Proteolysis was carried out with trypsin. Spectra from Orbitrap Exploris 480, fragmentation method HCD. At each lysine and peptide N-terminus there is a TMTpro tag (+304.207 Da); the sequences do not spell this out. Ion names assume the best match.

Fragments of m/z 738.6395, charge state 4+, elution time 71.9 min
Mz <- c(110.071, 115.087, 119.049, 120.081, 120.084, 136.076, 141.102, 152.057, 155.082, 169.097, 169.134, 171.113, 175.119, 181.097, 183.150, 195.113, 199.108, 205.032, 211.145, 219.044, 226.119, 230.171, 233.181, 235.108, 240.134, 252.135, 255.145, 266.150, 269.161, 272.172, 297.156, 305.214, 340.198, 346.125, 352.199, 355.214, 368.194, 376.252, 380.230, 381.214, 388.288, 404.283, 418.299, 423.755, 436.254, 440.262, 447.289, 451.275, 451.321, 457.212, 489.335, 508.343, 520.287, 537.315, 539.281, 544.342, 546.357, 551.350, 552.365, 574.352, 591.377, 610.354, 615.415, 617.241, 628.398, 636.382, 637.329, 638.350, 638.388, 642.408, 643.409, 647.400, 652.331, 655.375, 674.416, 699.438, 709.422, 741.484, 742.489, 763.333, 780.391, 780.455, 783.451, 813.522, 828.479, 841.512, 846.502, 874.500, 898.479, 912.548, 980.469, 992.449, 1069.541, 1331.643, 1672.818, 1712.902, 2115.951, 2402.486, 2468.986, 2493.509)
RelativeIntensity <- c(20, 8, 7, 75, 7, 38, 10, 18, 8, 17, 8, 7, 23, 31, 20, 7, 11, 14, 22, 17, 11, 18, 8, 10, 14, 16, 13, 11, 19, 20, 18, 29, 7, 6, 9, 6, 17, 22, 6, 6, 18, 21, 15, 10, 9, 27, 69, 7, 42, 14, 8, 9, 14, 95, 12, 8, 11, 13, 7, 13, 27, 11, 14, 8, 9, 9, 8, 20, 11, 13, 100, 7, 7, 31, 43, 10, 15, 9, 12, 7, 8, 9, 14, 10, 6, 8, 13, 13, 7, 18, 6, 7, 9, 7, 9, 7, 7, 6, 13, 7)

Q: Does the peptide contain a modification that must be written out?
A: Negative.

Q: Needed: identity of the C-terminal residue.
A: Arginine (R)

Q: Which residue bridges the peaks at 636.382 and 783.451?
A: The gap comes to 147.069. The residue that fits is phenylalanine (F), residue mass 147.068.

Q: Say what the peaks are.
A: 175.119 y_1, 272.172 y_2, 440.262 y_4, 537.315 y_5, 269.161 y_5^2, 636.382 y_6, 783.451 y_7, 898.479 y_8, 1069.541 y_10, 1331.643 y_12, 1672.818 y_15, 376.252 b_1, 447.289 b_2, 544.342 b_3, 643.409 b_4, 841.512 b_6, 912.548 b_7, 255.145 y_2-NH3, 520.287 y_5-NH3, 615.415 a_4, 813.522 a_6, 226.119 int(GAP), 240.134 int(APA), 266.150 int(PPA), 297.156 int(PAAG), 368.194 int(PAAGA), 457.212 int(PLMD), 120.081 imm F, 305.214 tag ion

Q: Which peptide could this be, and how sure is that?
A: AAPVPTAPAAGAPLMDFGNDFVPPAPR (99%)

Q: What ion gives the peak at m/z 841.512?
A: The peak at m/z 841.512 is assigned to b_6, which represents the first 6 residues (AAPVPT), charge 1+.

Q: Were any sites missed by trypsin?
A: No missed cleavages.

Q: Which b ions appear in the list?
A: b1, b2, b3, b4, b6 and b7.

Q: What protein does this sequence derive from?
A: Reticulon-4 (RTN4, Q9NQC3), residues 65 to 91.